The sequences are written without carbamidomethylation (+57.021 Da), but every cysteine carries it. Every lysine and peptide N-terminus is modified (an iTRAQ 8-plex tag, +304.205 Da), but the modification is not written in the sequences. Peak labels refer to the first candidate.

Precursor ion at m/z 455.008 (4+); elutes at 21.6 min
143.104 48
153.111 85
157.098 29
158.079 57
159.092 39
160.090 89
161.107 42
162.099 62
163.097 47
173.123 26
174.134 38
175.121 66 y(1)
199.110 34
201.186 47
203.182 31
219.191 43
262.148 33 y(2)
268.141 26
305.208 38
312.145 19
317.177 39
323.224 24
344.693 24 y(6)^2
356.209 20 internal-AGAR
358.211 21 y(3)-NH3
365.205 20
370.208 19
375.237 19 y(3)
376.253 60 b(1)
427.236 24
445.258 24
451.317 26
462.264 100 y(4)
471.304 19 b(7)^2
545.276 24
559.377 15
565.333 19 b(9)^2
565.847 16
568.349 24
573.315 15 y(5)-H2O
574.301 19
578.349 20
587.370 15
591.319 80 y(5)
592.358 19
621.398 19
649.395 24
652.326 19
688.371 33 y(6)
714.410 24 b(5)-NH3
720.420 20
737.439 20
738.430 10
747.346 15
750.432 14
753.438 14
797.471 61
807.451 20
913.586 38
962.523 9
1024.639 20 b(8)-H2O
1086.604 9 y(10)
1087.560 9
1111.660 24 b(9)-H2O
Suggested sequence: AAGARPLTSPESLSR
Confidence in the match: confident
Next best: none
Modified residues: only the fixed ones; Molecular formula: C70[13C]7H133N24[15N]O25; Theoretical neutral mass: 1816.0110 Da; Intensity explained: 29%; Cleavages seen: 9 of 14; Organism: Felis catus; Neutral mass: 1816.003 Da; Order not fixed by the main ion series: A2-R5, P6-L7, T8-S9

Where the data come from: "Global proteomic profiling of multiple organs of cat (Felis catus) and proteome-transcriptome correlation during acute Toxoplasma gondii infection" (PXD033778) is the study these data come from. Taxon: Felis catus. Recorded for this sample: time: 7 days post-infection. The digesting enzyme was trypsin. Which instrument? TripleTOF 5600.